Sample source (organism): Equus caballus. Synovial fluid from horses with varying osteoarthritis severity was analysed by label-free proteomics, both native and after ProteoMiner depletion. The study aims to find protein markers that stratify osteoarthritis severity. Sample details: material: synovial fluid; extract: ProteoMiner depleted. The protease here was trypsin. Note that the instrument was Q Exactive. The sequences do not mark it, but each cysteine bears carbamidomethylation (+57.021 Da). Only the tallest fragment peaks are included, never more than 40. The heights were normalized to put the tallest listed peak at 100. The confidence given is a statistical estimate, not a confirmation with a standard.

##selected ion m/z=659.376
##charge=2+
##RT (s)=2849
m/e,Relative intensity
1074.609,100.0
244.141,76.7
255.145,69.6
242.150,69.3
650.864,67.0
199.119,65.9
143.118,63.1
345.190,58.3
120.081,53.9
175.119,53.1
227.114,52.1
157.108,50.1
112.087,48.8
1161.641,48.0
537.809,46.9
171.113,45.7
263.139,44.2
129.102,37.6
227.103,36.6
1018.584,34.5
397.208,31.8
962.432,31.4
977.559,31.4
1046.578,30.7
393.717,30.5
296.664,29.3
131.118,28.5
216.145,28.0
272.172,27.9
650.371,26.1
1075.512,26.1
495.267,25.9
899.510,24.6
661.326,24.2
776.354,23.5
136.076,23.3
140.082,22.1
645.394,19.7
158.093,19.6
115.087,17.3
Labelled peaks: 175.119 [y1]; 272.172 [y2]; 977.559 [y9]; 1074.609 [y10]; 537.809 [y10++]; 1161.641 [y11]; 244.141 [b2]; 495.267 [b5]; 296.664 [b6++]; 345.190 [b7++]; 393.717 [b8++]; 899.510 [b9]; 1046.578 [b10]; 157.108 [y1-H2O]; 158.093 [y1-NH3]; 255.145 [y2-NH3]; 227.114 [b2-NH3]; 216.145 [a2]; 1018.584 [a10]; 650.371 [prec-H2O++]; 650.864 [prec-NH3++]; 112.087 [Imm-R-NH3]; 120.081 [Imm-F]
Hits:
* RSPPGPPPLFPR: secure
Elemental formula: C62H96N18O14
Monoisotopic mass: 1316.7353 Da
Share of listed intensity explained: 63%
Cleavages seen: 10 of 11
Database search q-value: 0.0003
Organism: Equus caballus
Termini: one end was not made by the enzyme